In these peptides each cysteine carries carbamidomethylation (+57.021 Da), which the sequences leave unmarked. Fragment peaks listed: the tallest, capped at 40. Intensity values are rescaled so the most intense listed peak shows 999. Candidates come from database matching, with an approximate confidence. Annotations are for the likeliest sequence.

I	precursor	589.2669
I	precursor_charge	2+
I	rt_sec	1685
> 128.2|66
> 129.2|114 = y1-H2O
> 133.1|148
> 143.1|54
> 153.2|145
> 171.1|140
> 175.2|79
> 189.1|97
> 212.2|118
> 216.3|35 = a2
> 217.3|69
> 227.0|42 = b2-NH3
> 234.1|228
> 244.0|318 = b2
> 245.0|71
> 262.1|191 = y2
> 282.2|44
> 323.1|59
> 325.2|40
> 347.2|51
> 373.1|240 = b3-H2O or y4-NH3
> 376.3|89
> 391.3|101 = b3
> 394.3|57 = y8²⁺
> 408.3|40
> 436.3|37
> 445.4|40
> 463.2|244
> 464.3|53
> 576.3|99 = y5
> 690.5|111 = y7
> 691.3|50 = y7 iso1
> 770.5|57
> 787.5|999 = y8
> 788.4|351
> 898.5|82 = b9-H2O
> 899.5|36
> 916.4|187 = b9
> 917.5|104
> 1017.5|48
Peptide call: QDFPGGWAGDK
Probability: 0.99
Elemental formula: C53H72N14O17
Theoretical neutral mass: 1176.5200 Da
Mass error: -0.6 ppm
Share of listed intensity explained: 51%
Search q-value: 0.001
Order taken from the database: Q1-D2, W7-G9, D10-K11

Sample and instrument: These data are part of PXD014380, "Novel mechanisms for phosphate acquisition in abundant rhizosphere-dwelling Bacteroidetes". Sampled organism(s): Flavobacterium sp. 316. Conditions of this sample: strain: DSM2064 (UW101); treatment: phosphate replete; dose: 1.4 mM KH2PO4; medium: Minimal A medium with glucose. Cleaved with trypsin. Spectrometer: Orbitrap Fusion ETD. Fragment tolerance: 0.5 m/z.